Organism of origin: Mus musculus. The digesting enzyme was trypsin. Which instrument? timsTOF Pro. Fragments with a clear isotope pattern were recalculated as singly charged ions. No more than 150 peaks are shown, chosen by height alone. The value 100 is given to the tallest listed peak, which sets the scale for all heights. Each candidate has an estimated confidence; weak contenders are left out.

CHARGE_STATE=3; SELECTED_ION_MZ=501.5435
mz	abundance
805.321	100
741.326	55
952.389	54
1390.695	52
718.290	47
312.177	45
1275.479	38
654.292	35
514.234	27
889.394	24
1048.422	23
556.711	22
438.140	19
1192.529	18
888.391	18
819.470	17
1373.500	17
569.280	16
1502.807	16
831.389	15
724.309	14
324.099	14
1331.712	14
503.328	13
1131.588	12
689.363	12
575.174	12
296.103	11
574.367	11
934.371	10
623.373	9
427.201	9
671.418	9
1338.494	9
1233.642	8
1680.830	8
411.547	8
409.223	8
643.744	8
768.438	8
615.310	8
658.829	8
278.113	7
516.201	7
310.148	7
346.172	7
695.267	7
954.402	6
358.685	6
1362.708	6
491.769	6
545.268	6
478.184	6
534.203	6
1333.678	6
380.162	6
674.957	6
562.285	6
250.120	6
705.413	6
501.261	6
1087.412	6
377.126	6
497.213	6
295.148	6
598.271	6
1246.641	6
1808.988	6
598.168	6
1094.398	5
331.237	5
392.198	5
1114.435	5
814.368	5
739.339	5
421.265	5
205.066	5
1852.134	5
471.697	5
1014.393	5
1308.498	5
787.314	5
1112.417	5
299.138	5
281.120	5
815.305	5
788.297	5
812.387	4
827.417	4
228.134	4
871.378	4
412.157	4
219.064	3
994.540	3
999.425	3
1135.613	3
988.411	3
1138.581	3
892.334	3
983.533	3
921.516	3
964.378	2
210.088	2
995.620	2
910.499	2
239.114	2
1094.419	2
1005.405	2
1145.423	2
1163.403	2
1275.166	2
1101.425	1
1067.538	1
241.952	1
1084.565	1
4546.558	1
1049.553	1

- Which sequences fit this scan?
  LNYC[+57.0215]FSGM[+15.9949]SDHR
Probability correct: 99%

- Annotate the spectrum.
  805.321 [y7], 741.326 [y7-CH4SO], 952.389 [y8], 718.290 [y6], 312.177 [y2], 1275.479 [y10], 654.292 [y6-CH4SO], 514.234 [y4], 1048.422 [y9-CH4SO], 556.711 [y9++], 438.140 [internal NYC[+57.0215]], 888.391 [y8-CH4SO], 934.371 [y8-H2O], 427.201 [y3], 695.267 [y11++], 534.203 [b4-NH3], 295.148 [y2-NH3], 1094.398 [y9-H2O], 787.314 [y7-H2O], 1112.417 [y9], 788.297 [y7-NH3], 228.134 [b2]

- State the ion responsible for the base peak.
  The peak at m/z 805.321 belongs to y7, i.e. the last 7 residues (SGMSDHR), charge 1+.